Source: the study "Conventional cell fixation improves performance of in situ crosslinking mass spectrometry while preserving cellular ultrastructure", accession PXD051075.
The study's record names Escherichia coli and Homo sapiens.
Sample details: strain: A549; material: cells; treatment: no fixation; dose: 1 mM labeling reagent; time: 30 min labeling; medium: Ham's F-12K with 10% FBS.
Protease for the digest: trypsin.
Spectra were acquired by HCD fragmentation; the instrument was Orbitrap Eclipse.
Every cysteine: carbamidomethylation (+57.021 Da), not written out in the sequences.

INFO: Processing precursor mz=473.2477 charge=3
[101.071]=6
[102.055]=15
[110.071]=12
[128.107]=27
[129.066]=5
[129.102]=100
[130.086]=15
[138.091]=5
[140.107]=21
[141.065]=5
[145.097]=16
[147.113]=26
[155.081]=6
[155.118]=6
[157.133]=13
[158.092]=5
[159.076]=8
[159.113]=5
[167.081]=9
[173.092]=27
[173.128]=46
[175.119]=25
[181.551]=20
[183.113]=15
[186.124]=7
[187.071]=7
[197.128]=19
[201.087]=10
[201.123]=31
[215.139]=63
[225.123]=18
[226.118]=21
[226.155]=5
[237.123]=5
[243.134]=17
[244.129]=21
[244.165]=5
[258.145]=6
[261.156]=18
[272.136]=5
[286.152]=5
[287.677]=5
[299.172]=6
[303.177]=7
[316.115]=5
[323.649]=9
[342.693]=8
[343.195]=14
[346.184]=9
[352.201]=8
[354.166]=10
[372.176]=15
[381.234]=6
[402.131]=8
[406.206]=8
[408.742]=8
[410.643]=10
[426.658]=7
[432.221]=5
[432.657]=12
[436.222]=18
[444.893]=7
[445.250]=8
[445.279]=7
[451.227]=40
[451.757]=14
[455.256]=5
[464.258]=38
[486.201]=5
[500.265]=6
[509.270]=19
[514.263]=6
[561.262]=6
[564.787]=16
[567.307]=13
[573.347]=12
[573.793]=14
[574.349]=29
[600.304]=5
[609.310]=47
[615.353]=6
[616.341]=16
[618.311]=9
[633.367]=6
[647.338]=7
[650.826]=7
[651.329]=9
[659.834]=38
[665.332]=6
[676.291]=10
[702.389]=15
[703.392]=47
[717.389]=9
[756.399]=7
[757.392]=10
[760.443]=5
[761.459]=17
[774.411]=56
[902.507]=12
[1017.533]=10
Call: VTAEDKGTGNK(prop)NK
Certainty: 90%
PTMs: propionylation on K11
Elemental formula: C58H100N18O23
Calculated monoisotopic mass: 1416.7209 Da
Precursor mass error: +0.3 ppm
Cleavages seen: 11 of 12
Protein match: Endoplasmic reticulum chaperone BiP (HSPA5, P11021)
Residues the ladder does not order: G9-N10
Annotation: y1 +K (147.11), y2 +N (261.16), y3 +K(prop) (445.28), y5 +GN (616.34), y6 +T (717.39), y7 +G (774.41), y8 +K (902.51), y8++ (451.76), y9 +D (1017.53), y9++ (509.27), y10++ +E (573.79), y11++ +A (609.31), y12++ +T (659.83), b2 +VT (201.12), y1-H2O (129.10), y1-NH3 (130.09), y2-NH3 (244.13), y7-H2O (756.40), y7-NH3 (757.39), y9-H2O++ (500.27), y10-H2O++ (564.79), y11-H2O++ (600.30), y12-H2O++ (650.83), b2-H2O (183.11), a2 (173.13), a3 (244.17), internal-AED (316.12), immonium E (102.06), y12-H2O++ isotope (651.33)